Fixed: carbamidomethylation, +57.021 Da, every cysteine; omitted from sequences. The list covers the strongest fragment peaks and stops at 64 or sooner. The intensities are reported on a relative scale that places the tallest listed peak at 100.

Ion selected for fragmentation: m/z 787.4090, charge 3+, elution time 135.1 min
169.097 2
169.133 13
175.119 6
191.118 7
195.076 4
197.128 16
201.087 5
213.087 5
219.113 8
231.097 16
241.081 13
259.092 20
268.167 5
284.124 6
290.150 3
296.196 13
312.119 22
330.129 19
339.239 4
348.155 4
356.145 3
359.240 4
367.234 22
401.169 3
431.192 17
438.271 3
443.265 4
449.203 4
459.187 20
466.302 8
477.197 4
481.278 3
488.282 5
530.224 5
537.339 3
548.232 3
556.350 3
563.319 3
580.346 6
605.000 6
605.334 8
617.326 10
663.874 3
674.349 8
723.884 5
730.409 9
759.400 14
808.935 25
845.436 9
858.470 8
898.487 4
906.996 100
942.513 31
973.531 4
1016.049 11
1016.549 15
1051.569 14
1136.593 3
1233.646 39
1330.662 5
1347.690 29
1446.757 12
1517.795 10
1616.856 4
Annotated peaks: 175.119 -> y1 +R, 359.240 -> y3 +AI, 488.282 -> y4 +E, 617.326 -> y5 +E, 730.409 -> y6 +I, 845.436 -> y7 +D, 973.531 -> y8 +K, 1136.593 -> y9 +Y, 1233.646 -> y10 +P, 1347.690 -> y11 +N, 674.349 -> y11^2+, 1446.757 -> y12 +V, 723.884 -> y12^2+, 1517.795 -> y13 +A, 759.400 -> y13^2+, 1616.856 -> y14 +V, 808.935 -> y14^2+, 858.470 -> y15^2+ +V, 906.996 -> y16^2+ +P, 942.513 -> y17^2+ +A, 1016.049 -> y18^2+ +F, 1051.569 -> y19^2+ +A, 259.092 -> b2 +EE, 330.129 -> b3 +A, 477.197 -> b4 +F, 548.232 -> b5 +A, 1330.662 -> y11-17, 898.487 -> y16-17^2+, 241.081 -> b2-18, 312.119 -> b3-18, 459.187 -> b4-18, 530.224 -> b5-18, 231.097 -> a2, 449.203 -> a4, 169.097 -> int. AP, 169.133 -> int. PV-28, 191.118 -> int. AF-28, 197.128 -> int. PV, 201.087 -> int. EA, 219.113 -> int. AF, 268.167 -> int. APV, 290.150 -> int. AFA, 296.196 -> int. PVV, 348.155 -> int. EAF, 367.234 -> int. APVV, 466.302 -> int. PVVAV, 580.346 -> int. PVVAVN, 1016.549 -> y18^2+ isotope
Putative peptide: EEAFAPVVAVNPYKDIEEAIR
Confidence: near certain
Alternative assignments: none found
Mods: none; Chemical formula: C107H166N26O34; Matched intensity: 89%; Backbone bonds with an ion: 18 of 20; Species: Aquifex aeolicus; Measured neutral mass: 2359.205 Da

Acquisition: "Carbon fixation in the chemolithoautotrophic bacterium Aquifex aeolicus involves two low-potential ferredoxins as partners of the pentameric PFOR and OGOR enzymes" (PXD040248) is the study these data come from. Sample origin: Aquifex aeolicus. The sample: strain: VF5; material: cells; medium: SME mineral medium with thiosulfate under H2/CO2; time: late exponential phase; extract: total protein extract (5% SDS), S-Trap digestion. Protein cleavage by trypsin. These are HCD spectra acquired on Q Exactive.